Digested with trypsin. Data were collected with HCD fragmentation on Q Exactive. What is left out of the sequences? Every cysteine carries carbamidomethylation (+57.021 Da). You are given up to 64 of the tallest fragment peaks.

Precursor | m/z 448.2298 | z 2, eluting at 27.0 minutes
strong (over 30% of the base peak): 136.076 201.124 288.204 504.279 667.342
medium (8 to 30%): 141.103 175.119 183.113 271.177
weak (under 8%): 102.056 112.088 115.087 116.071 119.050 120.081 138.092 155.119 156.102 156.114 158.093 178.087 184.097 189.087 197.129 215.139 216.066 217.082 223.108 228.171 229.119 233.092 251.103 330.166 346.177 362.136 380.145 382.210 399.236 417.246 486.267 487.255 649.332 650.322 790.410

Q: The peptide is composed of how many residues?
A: The peptide is 7 residues long.

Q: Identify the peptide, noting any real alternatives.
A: {"DLYSELR": "99%"}

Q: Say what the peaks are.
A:
102.056,imm. E
112.088,imm. R-NH3
136.076,imm. Y
158.093,y1-NH3
175.119,y1
189.087,internal SE-CO
201.124,a2
217.082,internal SE
223.108,internal YS-CO
229.119,b2
233.092,internal YS-H2O
251.103,internal YS
271.177,y2-NH3
288.204,y2
330.166,internal SEL
362.136,internal YSE-H2O
380.145,internal YSE
399.236,y3-H2O
417.246,y3
486.267,y4-H2O
487.255,y4-NH3
504.279,y4
649.332,y5-H2O
650.322,y5-NH3
667.342,y5

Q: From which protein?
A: Glypican-1 (GPC1, P35052), residues 143 to 149.

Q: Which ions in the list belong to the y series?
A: y1, y2, y3, y4 and y5.